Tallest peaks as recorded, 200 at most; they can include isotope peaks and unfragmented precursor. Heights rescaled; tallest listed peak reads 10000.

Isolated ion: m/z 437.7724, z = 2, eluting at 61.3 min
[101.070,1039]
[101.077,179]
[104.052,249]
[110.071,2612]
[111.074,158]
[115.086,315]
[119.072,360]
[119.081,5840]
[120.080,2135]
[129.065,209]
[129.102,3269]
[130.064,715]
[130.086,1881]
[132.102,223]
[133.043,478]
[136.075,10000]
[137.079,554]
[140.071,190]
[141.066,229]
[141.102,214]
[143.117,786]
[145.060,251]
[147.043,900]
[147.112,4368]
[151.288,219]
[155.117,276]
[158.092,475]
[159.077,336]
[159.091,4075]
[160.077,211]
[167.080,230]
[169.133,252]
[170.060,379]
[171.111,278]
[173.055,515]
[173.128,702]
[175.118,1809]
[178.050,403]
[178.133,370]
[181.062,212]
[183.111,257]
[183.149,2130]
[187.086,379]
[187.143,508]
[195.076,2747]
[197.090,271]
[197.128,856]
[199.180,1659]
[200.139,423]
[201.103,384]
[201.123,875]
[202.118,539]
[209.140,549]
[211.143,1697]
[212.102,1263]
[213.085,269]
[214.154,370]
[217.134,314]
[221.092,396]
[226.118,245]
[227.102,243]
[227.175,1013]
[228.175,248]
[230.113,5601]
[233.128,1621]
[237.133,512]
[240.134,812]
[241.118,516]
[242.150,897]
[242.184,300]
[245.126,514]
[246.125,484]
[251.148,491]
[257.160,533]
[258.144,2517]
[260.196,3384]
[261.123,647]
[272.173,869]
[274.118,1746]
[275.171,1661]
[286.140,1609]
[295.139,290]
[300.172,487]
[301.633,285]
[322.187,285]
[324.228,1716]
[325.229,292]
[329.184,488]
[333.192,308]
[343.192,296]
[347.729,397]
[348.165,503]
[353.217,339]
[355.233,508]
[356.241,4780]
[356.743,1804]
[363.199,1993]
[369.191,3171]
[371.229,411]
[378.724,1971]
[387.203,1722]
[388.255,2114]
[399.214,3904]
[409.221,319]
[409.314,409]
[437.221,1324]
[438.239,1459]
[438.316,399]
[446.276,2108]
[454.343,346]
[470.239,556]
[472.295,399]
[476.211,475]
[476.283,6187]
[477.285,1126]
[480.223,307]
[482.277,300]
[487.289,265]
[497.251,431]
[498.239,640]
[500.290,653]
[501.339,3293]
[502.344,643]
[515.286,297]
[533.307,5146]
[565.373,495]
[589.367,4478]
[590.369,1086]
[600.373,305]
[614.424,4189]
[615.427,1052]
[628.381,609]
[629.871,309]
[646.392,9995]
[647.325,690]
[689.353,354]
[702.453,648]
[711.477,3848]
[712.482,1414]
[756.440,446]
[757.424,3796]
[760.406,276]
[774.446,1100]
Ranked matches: {"YPLLLQK": 0.99}
Mods: none
Theoretical neutral mass: 873.5324 Da
Intensity explained: 31%
Cleavages seen: 6 of 6
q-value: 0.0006
Source protein: Rho guanine nucleotide exchange factor 37 (ARHGEF37, A1IGU5)
Residues: 175-181
Taxon: Homo sapiens
Measured neutral mass: 873.530 Da
Order not shown by the fragments: none
Peak labels: imm(Q) = 101.070 | y1-H2O = 129.102 | y1-NH3 = 130.086 | imm(Y) = 136.075 | imm(Y) isotope = 137.079 | y1 = 147.112 | a2 = 233.128 | y2-H2O = 257.160 | y2-NH3 = 258.144 | b2 = 261.123 | y2 = 275.171 | internal PLL = 324.228 | internal PLL isotope = 325.229 | y6-NH3++ = 347.729 | internal LLQ = 355.233 | y6++ = 356.241 | y6++ isotope = 356.743 | y3-NH3 = 371.229 | y3 = 388.255 | b4 = 487.289 | y4 = 501.339 | y4 isotope = 502.344 | internal PLLLQ = 565.373 | b5 = 600.373 | y5 = 614.424 | y5 isotope = 615.427 | y6 = 711.477 | y6 isotope = 712.482
Probably co-isolated: TQLSWLK/2 at m/z 438.25, with b2 = 230.113 | y2 = 260.196 | y3 = 446.276 | y4 = 533.307 | y5 = 646.392 | y6 = 774.446

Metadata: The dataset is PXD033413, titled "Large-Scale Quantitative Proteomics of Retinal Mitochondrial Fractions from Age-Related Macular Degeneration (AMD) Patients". The material is from Homo sapiens. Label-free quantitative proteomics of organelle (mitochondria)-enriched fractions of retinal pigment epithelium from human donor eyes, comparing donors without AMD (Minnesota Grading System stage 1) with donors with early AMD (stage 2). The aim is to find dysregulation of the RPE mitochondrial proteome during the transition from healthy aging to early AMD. Conditions of this sample: material: retinal pigment epithelium, organelle-enriched fraction; clinical group: early AMD (Minnesota Grading System stage 2). Digestion enzyme: trypsin. Mass spectrometer: Orbitrap Fusion Lumos.